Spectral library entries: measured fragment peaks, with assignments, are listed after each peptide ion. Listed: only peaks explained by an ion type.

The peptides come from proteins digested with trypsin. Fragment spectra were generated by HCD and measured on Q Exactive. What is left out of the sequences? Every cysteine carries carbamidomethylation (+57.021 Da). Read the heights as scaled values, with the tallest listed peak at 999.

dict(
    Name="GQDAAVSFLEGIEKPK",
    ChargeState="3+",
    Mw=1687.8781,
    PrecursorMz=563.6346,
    ms2=[(120.08, 802, "F immonium"), (129.10, 999, "y1-H2O"), (130.09, 282, "y1-NH3"), (147.11, 330, "y1"), (169.06, 305, "b2-NH3"), (186.09, 272, "b2"), (244.16, 159, "y2"), (284.09, 152, "b3-NH3"), (301.11, 258, "b3"), (671.41, 220, "y6"), (800.45, 208, "y7"), (913.54, 143, "y8"), (1147.64, 184, "y10")]
)
Assignment confidence: 90%
Could also be: GQDAAVSFLEIGEKPK (prob. 10%)

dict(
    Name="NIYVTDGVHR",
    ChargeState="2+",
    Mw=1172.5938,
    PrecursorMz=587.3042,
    ms2=[(86.10, 420, "L/I immonium"), (87.06, 33, "a1"), (88.04, 26, "D immonium"), (110.07, 124, "H immonium"), (136.08, 250, "Y immonium"), (158.09, 32, "y1-NH3"), (173.13, 27, "internal-VT-CO"), (175.12, 189, "y1"), (183.11, 91, "internal-VT-H2O"), (200.14, 999, "a2"), (201.12, 66, "internal-VT"), (228.13, 302, "b2"), (277.15, 30, "internal-IY"), (391.20, 166, "b3"), (468.27, 165, "y4"), (583.29, 80, "y5"), (684.34, 293, "y6"), (783.41, 236, "y7"), (946.47, 366, "y8")]
)
Assignment confidence: 99%

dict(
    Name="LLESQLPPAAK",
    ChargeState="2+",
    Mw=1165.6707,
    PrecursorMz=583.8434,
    ms2=[(84.04, 119, "E-H2O immonium"), (84.08, 267, "K-NH3 immonium"), (86.10, 999, "L/I immonium"), (101.07, 92, "Q immonium"), (102.06, 77, "E immonium"), (115.09, 74, "internal-AA-CO"), (129.10, 320, "y1-H2O"), (130.09, 80, "y1-NH3"), (143.08, 44, "internal-AA"), (147.11, 133, "y1"), (199.18, 689, "a2"), (201.12, 99, "y2-NH3"), (215.14, 65, "internal-LE-CO"), (216.10, 59, "internal-SQ"), (218.15, 37, "y2"), (227.18, 333, "b2"), (243.13, 64, "internal-LE"), (266.15, 76, "internal-PPA"), (329.18, 21, "internal-SQL"), (337.19, 65, "internal-PPAA"), (356.22, 59, "b3"), (386.24, 134, "y4"), (458.22, 51, "internal-LESQ"), (483.29, 678, "y5"), (596.38, 120, "y6"), (811.47, 130, "y8"), (940.51, 155, "y9")]
)
Assignment confidence: 99%

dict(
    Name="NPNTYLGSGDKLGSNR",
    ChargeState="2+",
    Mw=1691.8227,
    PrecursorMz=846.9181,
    ms2=[(136.08, 139, "Y immonium"), (175.12, 149, "y1"), (184.11, 114, "a2"), (195.08, 176, "b2-NH3"), (212.10, 408, "b2"), (289.16, 31, "y2"), (295.14, 66, "internal-PNT-H2O"), (308.14, 150, "b3-H2O"), (309.12, 164, "b3-NH3"), (313.15, 173, "internal-PNT"), (326.15, 162, "b3"), (376.19, 39, "y3"), (379.16, 37, "internal-NTY"), (409.18, 191, "b4-H2O"), (410.17, 185, "b4-NH3"), (427.19, 208, "b4"), (433.21, 356, "y4"), (546.30, 153, "y5"), (562.26, 55, "a5"), (572.25, 149, "b5-H2O"), (590.26, 124, "b5"), (674.39, 349, "y6"), (684.36, 53, "y13++"), (686.32, 49, "b6-NH3"), (703.34, 54, "b6"), (741.37, 74, "y14++"), (780.89, 50, "y15-H2O++"), (781.38, 57, "y15-NH3++"), (789.89, 272, "y15++"), (837.92, 69, "parent-H2O++"), (838.41, 369, "parent-NH3++"), (933.48, 206, "y9"), (973.47, 47, "y10-NH3"), (990.49, 999, "y10"), (1103.58, 580, "y11"), (1266.65, 350, "y12"), (1367.69, 270, "y13"), (1481.75, 48, "y14")]
)
Assignment confidence: 99%